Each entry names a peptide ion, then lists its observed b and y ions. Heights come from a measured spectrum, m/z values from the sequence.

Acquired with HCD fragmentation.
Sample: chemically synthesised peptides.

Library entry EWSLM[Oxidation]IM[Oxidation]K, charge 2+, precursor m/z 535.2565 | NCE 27
147.113	21	y1
294.148	25	y2
316.129	9	b2
334.180	6	y5 2+
377.696	22	y6 2+
403.161	1	b3
407.232	30	y3
470.735	6	y7 2+
554.268	64	y4
667.352	29	y5
754.384	100	y6
940.463	2	y7

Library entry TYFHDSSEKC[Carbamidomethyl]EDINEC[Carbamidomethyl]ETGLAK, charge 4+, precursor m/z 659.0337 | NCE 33
147.113	51	y1
218.150	42	y2
265.118	28	b2
388.255	27	y4
489.303	51	y5
549.246	14	b4
618.346	51	y6
619.253	18	b15 3+
664.273	12	b5
692.777	23	b11 2+
750.291	100	b12 2+
751.305	24	b6
778.376	77	y7
806.833	31	b13 2+
907.419	36	y8
967.379	28	b8

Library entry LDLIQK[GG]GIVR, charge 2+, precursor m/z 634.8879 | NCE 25
175.119	22	y1
229.118	15	b2
274.187	14	y2
342.202	51	b3
407.748	5	y6 2+
444.293	40	y4
455.286	16	b4
464.290	19	y7 2+
520.832	52	y8 2+
583.345	13	b5
686.431	46	y5
814.489	100	y6
825.483	17	b6
927.573	35	y7
995.588	9	b8
1040.657	8	y8
1094.657	12	b9

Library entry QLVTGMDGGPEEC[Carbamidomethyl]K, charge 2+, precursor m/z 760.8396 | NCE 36
147.113	16	y1
242.150	70	b2
307.143	71	y2
341.218	40	b3
436.186	25	y3
565.229	3	y4
662.281	61	y5
719.303	33	y6
776.324	100	y7
891.351	63	y8
1022.392	20	y9
1079.413	48	y10
1180.461	61	y11
1279.529	30	y12